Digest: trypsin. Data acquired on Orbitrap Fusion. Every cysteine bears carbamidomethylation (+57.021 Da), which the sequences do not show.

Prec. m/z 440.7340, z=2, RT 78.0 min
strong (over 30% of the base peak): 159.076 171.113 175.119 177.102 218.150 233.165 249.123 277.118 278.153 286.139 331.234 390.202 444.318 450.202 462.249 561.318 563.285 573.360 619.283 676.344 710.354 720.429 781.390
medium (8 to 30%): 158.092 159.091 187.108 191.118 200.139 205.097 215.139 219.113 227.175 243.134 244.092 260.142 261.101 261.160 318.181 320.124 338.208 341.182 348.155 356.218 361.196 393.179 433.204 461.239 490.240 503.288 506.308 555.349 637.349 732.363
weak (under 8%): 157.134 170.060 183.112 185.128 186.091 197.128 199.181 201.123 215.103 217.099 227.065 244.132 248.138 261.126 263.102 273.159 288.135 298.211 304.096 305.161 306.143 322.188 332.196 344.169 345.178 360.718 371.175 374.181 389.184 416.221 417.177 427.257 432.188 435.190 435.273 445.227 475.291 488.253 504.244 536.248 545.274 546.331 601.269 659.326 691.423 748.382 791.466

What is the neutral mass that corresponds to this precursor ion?
The calculation (m/z − 1.00728) × 2 returns 879.453 Da.

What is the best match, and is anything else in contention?
  VAFLGDMK [almost certain]

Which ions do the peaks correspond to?
278.153 = y2, 710.354 = y6, 450.202 = y4, 171.113 = b2, 563.285 = y5, 781.390 = y7, 318.181 = b3, 393.179 = y3, 260.142 = y2-H2O, 261.126 = y2-NH3, 432.188 = y4-H2O, 545.274 = y5-H2O

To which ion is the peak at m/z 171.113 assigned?
m/z 171.113 corresponds to b2, i.e. the first 2 residues (VA), charge 1+.

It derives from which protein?
UDP-N-acetylmuramoyl-tripeptide--D-alanyl-D-alanine ligase (murF, Q5LU75, Ruegeria pomeroyi), residues 358 to 365.

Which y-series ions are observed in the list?
y2, y3, y4, y5, y6 and y7.